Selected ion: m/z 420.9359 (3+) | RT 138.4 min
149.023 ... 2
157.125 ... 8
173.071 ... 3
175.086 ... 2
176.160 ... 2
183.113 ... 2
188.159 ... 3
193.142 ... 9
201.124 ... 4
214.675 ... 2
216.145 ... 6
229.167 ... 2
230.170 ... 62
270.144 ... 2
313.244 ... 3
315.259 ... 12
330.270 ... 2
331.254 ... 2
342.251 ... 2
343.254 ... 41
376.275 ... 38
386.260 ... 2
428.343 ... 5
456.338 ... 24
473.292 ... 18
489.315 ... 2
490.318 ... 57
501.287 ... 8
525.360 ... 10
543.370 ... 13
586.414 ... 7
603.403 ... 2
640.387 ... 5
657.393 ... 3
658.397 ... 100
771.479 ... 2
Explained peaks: {"internal IS-H2O": 183.113, "internal IS": 201.124, "whole tag": 230.170, "a1": 315.259, "b1": 343.254, "y1": 376.275, "a2": 428.343, "b2": 456.338, "y2-NH3": 473.292, "y2": 490.318, "b3-H2O": 525.360, "b3": 543.370, "y3": 603.403, "b4-H2O": 640.387, "b4": 658.397, "b5": 771.479}
Interpretation: [+229.1629]-LISDINK[+229.1629]
Conf.: secure
Also possible: none close
Modifications: a TMT 6/10/11-plex tag on the N-terminus and a TMT 6/10/11-plex tag on K7; Calculated monoisotopic mass: 1259.7855 Da; Precursor mass error: +0.3 ppm; Share of listed intensity explained: 85%; Backbone bonds with an ion: 6 of 6; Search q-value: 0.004; Observed mass: 1259.786 Da; Order taken from the database: none

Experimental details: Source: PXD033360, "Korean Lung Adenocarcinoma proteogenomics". The sample analysed here came from Homo sapiens. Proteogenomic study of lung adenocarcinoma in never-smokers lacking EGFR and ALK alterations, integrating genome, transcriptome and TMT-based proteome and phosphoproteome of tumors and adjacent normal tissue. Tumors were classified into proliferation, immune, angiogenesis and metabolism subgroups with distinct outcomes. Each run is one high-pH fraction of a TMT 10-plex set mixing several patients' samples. Experimental condition: material: lung tissue; clinical group: never-smoker lung adenocarcinoma without EGFR or ALK alteration; extract: tryptic peptides, high-pH reversed-phase fraction, global proteome; fraction: 14. Digestion enzyme: trypsin. These are HCD spectra acquired on Q Exactive.